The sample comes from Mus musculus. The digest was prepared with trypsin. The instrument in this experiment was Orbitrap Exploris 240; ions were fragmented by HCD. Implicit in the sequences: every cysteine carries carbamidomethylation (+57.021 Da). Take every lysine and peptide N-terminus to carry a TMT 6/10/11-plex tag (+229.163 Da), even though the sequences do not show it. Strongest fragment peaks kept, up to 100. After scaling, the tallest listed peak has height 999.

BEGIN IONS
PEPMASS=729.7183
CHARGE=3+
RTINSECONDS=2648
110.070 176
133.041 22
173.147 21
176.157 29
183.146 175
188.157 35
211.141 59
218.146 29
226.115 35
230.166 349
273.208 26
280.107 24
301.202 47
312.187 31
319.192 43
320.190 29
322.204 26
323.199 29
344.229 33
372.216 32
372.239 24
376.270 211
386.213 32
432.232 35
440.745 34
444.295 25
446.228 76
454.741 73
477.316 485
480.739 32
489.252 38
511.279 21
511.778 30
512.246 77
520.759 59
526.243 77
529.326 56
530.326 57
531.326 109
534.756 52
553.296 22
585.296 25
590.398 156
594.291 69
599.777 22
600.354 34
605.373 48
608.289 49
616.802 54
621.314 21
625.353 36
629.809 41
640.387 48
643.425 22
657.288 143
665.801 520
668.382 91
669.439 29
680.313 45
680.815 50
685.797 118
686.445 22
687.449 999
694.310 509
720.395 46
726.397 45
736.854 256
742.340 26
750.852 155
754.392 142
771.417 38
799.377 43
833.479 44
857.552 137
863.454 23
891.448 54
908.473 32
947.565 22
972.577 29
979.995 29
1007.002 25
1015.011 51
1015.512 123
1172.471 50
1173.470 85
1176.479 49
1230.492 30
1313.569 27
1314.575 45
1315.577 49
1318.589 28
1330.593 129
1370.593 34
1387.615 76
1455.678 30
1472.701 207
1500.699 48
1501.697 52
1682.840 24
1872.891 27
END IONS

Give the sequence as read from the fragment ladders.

The precursor is at m/z 729.7183, its charge is 3+, and its neutral mass is 2186.133 Da.

The y-ion series, read from the C-terminus, with a start of 19.018 (water plus a proton):
y1 376.270: +357.252 = K(+229.16)
y2 477.316: +101.046 = T
y3 590.398: +113.082 = L/I
y4 687.449: +97.051 = P
y6 857.552: +170.103 = possibly A + V, or G + L/I
y7 972.577: +115.025 = D
Between the last y ion and the whole peptide (MH+): 1214.56 = a gap, left open

The b ions, taken from the N-terminus, build up from a proton (1.007):
b1 301.202: +300.195 = A with the terminal +229.16
b2 372.239: +71.037 = A
b? 771.417: +399.178 = a gap, left open
b? 908.473: +137.056 = H
b? 1330.593: +422.120 = a gap, left open
b? 1387.615: +57.022 = G
b? 1500.699: +113.084 = L/I

The complement of y 972.577 lies 307.10 from b 908.473: possibly C(+57.02) + F

Putting the steps together: AA[gap 399.178]H[gap 307.10]DGLPLTK. This is not a full sequence. L is written for L/I.

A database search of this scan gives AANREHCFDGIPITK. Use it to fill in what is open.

NRE accounts for the 399.178 gap (calc. 399.187).
C[+57.0215]F accounts for the 307.10 gap (calc. 307.099).
Its calculated mass is 2186.167 Da, and the precursor gives 2186.133.

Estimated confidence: very strong, 99%
Peak identities: 110.070 imm. H, 133.041 imm. C(cam), 183.146 IP-28 internal, 211.141 IP internal, 230.166 whole tag, 273.208 a1, 301.202 b1, 312.187 PIT internal, 344.229 y4^2, 372.239 b2, 376.270 y1, 386.213 b5^2, 446.228 b6-17^2, 454.741 b6^2, 477.316 y2, 526.243 b7-17^2, 534.756 b7^2, 590.398 y3, 599.777 b8-17^2, 608.289 b8^2, 625.353 b4-17, 657.288 b9-17^2, 665.801 b9^2, 669.439 y4-18, 685.797 b10-17^2, 687.449 y4, 694.310 b10^2, 742.340 b11-17^2, 750.852 b11^2, 754.392 b5-17, 771.417 b5, 799.377 b12^2, 857.552 y6, 891.448 b6-17, 908.473 b6, 972.577 y7, 1313.569 b9-17, 1330.593 b9, 1370.593 b10-17, 1387.615 b10, 1472.701 a11, 1500.699 b11, 1501.697 b11 isotope
Apparently also in the isolation window: TLSHPQQM[+15.9949]ALLDQTK (3+), giving 444.295 b2, 531.326 b3, 605.373 y3, 668.382 b4, 720.395 y4, 833.479 y5